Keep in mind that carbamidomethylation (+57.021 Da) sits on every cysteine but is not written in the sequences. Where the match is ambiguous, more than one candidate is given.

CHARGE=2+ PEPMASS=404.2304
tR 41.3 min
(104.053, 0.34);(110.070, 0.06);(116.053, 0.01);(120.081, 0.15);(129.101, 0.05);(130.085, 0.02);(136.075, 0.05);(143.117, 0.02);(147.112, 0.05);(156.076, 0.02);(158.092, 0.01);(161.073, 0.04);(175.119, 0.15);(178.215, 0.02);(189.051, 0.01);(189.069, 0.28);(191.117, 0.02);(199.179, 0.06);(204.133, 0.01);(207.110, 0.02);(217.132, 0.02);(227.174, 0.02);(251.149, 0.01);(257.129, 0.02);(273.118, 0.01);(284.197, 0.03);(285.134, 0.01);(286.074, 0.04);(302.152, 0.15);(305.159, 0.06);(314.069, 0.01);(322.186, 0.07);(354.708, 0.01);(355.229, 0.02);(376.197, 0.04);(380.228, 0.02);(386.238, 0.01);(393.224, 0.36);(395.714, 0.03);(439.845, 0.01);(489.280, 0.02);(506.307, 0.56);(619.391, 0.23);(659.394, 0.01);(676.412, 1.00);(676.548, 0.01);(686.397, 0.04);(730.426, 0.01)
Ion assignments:
- 175.119: y1
- 322.186: y2
- 393.224: y3
- 506.307: y4
- 619.391: y5
- 676.412: y6
- 189.069: b2
- 302.152: b3
- 158.092: y1-NH3
- 305.159: y2-NH3
- 376.197: y3-NH3
- 489.280: y4-NH3
- 161.073: a2
- 395.714: precursor-NH3++
- 199.179: internal LL-CO
- 227.174: internal LL
- 284.197: internal GLL
- 355.229: internal GLLA
- 104.053: imm. M
- 120.081: imm. F
Candidate: MGLLAFR
Reliability: very high
PTMs: none | Formula: C37H62N10O8S | Calculated mass: 806.4473 Da | Bond coverage: 6 of 6 | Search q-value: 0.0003 | Neutral mass: 806.446 Da

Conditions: Synthetic tryptic peptides representing human proteins were made in pools of about 1,000 peptides and measured by LC-MS/MS. Runs differ by peptide pool and by fragmentation method (HCD, CID, ETD, EThCD), to build a spectral library for deep-learning spectrum prediction. The sample: run type: standard; material: synthetic tryptic peptide pool. Acquisition: HCD on Orbitrap Fusion ETD. The sample consists of synthetic peptides.